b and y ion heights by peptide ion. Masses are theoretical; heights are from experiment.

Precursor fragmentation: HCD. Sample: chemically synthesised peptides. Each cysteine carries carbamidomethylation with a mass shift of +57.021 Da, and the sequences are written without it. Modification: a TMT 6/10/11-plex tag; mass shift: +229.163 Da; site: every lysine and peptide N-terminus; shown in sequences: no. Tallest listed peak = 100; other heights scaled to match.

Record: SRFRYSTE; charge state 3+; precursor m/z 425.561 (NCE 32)
[148.0604, 100.0] (y1); [237.1553, 31.2] (b2²⁺); [249.1081, 31.2] (y2); [388.7401, 21.3] (b4²⁺); [470.2717, 6.6] (b5²⁺);
[513.7878, 6.6] (b6²⁺); [564.3116, 6.6] (b7²⁺); [802.3730, 13.1] (y6)

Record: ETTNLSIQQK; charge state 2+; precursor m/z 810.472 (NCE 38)
[359.2128, 100.0] (b1); [376.2757, 93.0] (y1); [460.2605, 47.0] (b2); [504.3343, 69.0] (y2); [561.3082, 34.0] (b3);
[632.3929, 89.0] (y3); [675.3511, 89.0] (b4); [745.4769, 33.0] (y4); [788.4351, 79.0] (b5); [832.5090, 60.0] (y5);
[875.4672, 76.0] (b6); [945.5930, 21.0] (y6); [988.5513, 30.0] (b7); [1059.6360, 15.0] (y7); [1116.6099, 27.0] (b8);
[1160.6836, 15.0] (y8); [1244.6685, 16.0] (b9); [1261.7313, 19.0] (y9)

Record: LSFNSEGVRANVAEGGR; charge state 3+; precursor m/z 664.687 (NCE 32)
[175.1190, 59.0] (y1); [232.1404, 6.0] (y2); [289.1619, 100.0] (y3); [343.2543, 42.0] (b1); [418.2045, 14.0] (y4);
[430.2863, 41.0] (b2); [465.2492, 6.0] (y9²⁺); [489.2416, 46.0] (y5); [514.7834, 3.0] (y10²⁺); [543.2941, 81.0] (y11²⁺);
[577.3547, 32.0] (b3); [588.3100, 23.0] (y6); [607.8154, 6.0] (y12²⁺); [610.3353, 10.0] (b9²⁺); [645.8538, 3.0] (b10²⁺);
[651.3315, 11.0] (y13²⁺); [691.3976, 47.0] (b4); [702.3529, 37.0] (y7); [702.8753, 44.0] (b11²⁺); [708.3529, 8.0] (y14²⁺);
[752.4095, 31.0] (b12²⁺); [773.3900, 66.0] (y8); [778.4297, 28.0] (b5); [781.8871, 14.0] (y15²⁺); [787.9280, 28.0] (b13²⁺);
[825.4031, 47.0] (y16²⁺); [852.4493, 30.0] (b14²⁺); [880.9601, 11.0] (b15²⁺); [907.4723, 37.0] (b6); [909.4708, 34.0] (b16²⁺);
[929.4911, 8.0] (y9); [964.4937, 48.0] (b7); [1063.5621, 12.0] (b8)

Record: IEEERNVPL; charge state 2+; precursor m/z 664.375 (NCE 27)
[229.1547, 95.0] (y2); [343.2543, 34.0] (b1); [443.7452, 23.0] (b5²⁺); [472.2969, 22.0] (b2); [500.7667, 43.0] (b6²⁺);
[550.3009, 100.0] (b7²⁺); [598.3671, 15.0] (y5); [598.8273, 27.0] (b8²⁺); [601.3395, 66.0] (b3); [727.4097, 54.0] (y6);
[730.3821, 24.0] (b4); [856.4523, 14.0] (y7); [985.4949, 27.0] (y8); [1099.5945, 28.0] (b7)

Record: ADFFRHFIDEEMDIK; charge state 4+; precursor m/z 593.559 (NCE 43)
[245.1835, 1.0] (y2²⁺); [301.2073, 3.0] (b1); [335.1819, 2.0] (b6³⁺); [376.2757, 100.0] (y1); [416.2343, 20.0] (b2);
[433.7397, 12.0] (b5²⁺); [460.2417, 10.0] (b9³⁺); [489.3598, 45.0] (y2); [502.2692, 21.0] (b6²⁺); [503.2559, 3.0] (b10³⁺);
[563.3027, 5.0] (b3); [575.8034, 26.0] (b7²⁺); [604.3867, 38.0] (y3); [632.3455, 10.0] (b8²⁺); [689.8589, 59.0] (b9²⁺);
[710.3711, 3.0] (b4); [735.4272, 6.0] (y4); [754.3802, 21.0] (b10²⁺); [818.9015, 14.0] (b11²⁺); [866.4722, 3.0] (b5);
[941.9352, 3.0] (b13²⁺)

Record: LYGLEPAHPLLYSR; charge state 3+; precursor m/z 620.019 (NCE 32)
[175.1190, 5.5] (y1); [343.2543, 4.1] (b1); [374.7213, 9.6] (y6²⁺); [425.2143, 2.7] (y3); [443.2507, 12.3] (y7²⁺);
[506.3176, 4.1] (b2); [527.2957, 13.7] (y9²⁺); [538.2984, 8.2] (y4); [555.8109, 15.1] (b8²⁺); [563.3391, 8.2] (b3);
[591.8170, 1.4] (y10²⁺); [604.3373, 1.4] (b9²⁺); [651.3824, 6.8] (y5); [660.8793, 2.7] (b10²⁺); [676.4232, 13.7] (b4);
[717.4213, 1.4] (b11²⁺); [748.4352, 100.0] (y6); [758.4014, 1.4] (y13²⁺); [805.4657, 43.8] (b5); [842.4690, 1.4] (b13²⁺);
[885.4941, 6.8] (y7); [902.5185, 4.1] (b6); [956.5312, 2.7] (y8); [973.5556, 42.5] (b7); [1053.5840, 6.8] (y9);
[1110.6145, 2.7] (b8)

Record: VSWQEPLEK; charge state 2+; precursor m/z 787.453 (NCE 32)
[329.2386, 47.0] (b1); [376.2757, 37.0] (y1); [416.2707, 34.0] (b2); [505.3183, 16.0] (y2); [602.3500, 17.0] (b3);
[618.4024, 4.0] (y3); [715.4551, 100.0] (y4); [730.4086, 32.0] (b4); [844.4977, 24.0] (y5); [859.4511, 58.0] (b5);
[956.5039, 6.0] (b6); [972.5563, 16.0] (y6); [1069.5880, 7.0] (b7); [1158.6356, 11.0] (y7); [1198.6306, 12.0] (b8);
[1245.6677, 33.0] (y8)

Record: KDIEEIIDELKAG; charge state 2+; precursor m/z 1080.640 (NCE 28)
[504.3343, 20.0] (y3); [587.4281, 17.0] (b1); [617.4184, 16.0] (y4); [702.4550, 42.0] (b2); [746.4610, 66.0] (y5);
[815.5391, 8.0] (b3); [861.4879, 12.0] (y6); [944.5817, 11.0] (b4); [974.5720, 12.0] (y7); [1007.6056, 100.0] (b11²⁺);
[1043.1241, 73.0] (b12²⁺); [1073.6243, 15.0] (b5); [1087.6560, 10.0] (y8); [1216.6986, 9.0] (y9); [1299.7925, 5.0] (b7);
[1345.7412, 6.0] (y10); [1414.8193, 29.0] (b8); [1458.8253, 15.0] (y11); [1543.8619, 7.0] (b9); [1573.8523, 8.0] (y12)